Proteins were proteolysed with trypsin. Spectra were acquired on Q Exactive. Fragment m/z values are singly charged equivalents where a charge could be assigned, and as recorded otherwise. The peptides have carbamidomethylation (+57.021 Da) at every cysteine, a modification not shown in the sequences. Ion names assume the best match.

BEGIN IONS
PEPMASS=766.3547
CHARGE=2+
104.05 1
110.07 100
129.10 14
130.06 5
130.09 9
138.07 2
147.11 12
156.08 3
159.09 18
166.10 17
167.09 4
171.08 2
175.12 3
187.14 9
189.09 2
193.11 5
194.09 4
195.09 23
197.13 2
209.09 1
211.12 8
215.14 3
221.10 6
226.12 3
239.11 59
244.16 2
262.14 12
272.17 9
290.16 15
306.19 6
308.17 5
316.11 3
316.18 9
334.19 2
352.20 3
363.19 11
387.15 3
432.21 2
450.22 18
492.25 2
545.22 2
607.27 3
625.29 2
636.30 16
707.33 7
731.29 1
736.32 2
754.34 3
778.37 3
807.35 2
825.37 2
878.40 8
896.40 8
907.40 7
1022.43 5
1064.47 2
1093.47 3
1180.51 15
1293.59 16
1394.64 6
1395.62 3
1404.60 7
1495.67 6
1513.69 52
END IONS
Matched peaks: y1 (147.11), y2 (262.14), y3 (363.19), y4 (450.22), y5 (636.30), y6 (707.33), y7 (778.37), y8 (907.40), y9 (1022.43), y10 (1093.47), y11 (1180.51), y12 (1293.59), y13 (1394.64), b2 (239.11), b3 (352.20), b6 (625.29), b7 (754.34), b8 (825.37), b9 (896.40), y1-H2O (129.10), y1-NH3 (130.09), y4-H2O (432.21), b2-H2O (221.10), b3-H2O (334.19), b5-H2O (492.25), b6-H2O (607.27), b7-H2O (736.32), b8-H2O (807.35), b9-H2O (878.40), b10-H2O (1064.47), a2 (211.12), int ST-H2O (171.08), int TI-CO (187.14), int ST (189.09), int TI-H2O (197.13), int TI (215.14), int ADE (316.11), int ADEA (387.15), H immonium (110.07), W immonium (159.09)
Proposed sequence: HTISADEAAWSTDK
Certainty: almost certain
Formula: C65H98N18O25; Calculated monoisotopic mass: 1530.6951 Da; Share of listed intensity explained: 68%